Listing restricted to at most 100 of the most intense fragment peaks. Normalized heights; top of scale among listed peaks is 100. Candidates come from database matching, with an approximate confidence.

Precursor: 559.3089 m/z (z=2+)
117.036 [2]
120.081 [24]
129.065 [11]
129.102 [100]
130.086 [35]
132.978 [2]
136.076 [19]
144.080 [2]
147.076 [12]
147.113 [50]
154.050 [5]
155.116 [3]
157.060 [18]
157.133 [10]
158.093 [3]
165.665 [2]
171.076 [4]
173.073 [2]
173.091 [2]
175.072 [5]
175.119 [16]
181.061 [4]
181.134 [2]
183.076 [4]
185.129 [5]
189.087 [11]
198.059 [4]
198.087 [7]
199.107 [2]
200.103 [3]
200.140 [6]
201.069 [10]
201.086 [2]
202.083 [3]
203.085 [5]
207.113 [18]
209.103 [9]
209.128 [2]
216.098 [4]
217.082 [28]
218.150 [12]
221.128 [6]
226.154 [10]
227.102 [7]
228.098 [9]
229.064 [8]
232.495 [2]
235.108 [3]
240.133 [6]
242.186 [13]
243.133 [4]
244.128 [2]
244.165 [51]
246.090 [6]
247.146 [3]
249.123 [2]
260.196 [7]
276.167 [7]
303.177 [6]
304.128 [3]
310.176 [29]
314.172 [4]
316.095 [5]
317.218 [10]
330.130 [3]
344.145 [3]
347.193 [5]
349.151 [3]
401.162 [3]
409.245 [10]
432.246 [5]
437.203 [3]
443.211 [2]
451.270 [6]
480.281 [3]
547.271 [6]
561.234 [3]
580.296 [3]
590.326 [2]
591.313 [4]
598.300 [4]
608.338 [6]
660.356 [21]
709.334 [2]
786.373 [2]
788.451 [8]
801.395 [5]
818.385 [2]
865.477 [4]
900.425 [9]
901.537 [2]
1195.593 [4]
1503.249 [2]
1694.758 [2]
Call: SELKIDDVAK
Probability: 99%
PTMs: none | Chemical formula: C48H84N12O18 | Monoisotopic mass: 1116.6027 Da | Protein match: MerR regulatory family protein (BG04_4394, A0A0B6AX59) | Location: 2-11 | Taxon: Priestia megaterium | Residues whose order the peaks leave open: S1-E2
Annotation:
129.102,y1-H2O
147.113,y1
130.086,y1-NH3
217.082,b2
660.356,y6
218.150,y2
189.087,a2
317.218,y3
788.451,y7
547.271,y5
451.270,y8²⁺
200.140,y2-H2O
801.395,b7
432.246,y4
330.130,internal DDV
344.145,internal IDD
901.537,y8
443.211,internal IDDV

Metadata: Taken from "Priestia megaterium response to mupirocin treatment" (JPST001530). This sample is of Priestia megaterium NBRC 15308 = ATCC 14581 origin. Recorded for this sample: strain: NBRC 15308 (ATCC 14581). The proteins had been digested by trypsin. The instrument used was Q Exactive.